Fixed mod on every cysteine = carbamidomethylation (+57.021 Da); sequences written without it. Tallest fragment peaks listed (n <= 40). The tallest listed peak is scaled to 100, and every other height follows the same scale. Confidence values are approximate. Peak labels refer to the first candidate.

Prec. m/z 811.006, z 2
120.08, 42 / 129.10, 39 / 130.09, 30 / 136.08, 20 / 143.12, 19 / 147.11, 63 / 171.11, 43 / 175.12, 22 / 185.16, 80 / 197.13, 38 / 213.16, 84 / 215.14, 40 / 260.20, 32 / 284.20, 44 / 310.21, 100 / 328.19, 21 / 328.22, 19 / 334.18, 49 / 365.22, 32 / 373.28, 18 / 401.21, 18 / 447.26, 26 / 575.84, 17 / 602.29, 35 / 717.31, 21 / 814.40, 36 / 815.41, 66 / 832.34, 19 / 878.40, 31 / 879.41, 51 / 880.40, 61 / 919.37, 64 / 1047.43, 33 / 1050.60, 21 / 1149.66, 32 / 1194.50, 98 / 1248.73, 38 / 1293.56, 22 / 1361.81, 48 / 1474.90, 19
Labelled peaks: {"b2": 213.16, "a2": 185.16, "y1": 147.11, "b13": 1361.81, "y1-18": 129.10, "b12": 1248.73, "y2": 260.20, "b11": 1149.66, "y1-17": 130.09, "b10": 1050.60, "b14": 1474.90, "y3": 373.28}
Call: VLVGEEVRPAVVLIK, probability 0.90
Explained intensity: 32% | Bond coverage: 6 of 14 | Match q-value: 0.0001 | Species: Dicentrarchus labrax | Measured neutral mass: 1619.997 Da | Stretches of unproven order: V1-L2, V3-A10

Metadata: Species sampled: Dicentrarchus labrax. Proteolysis was carried out with trypsin. Which instrument? Q Exactive.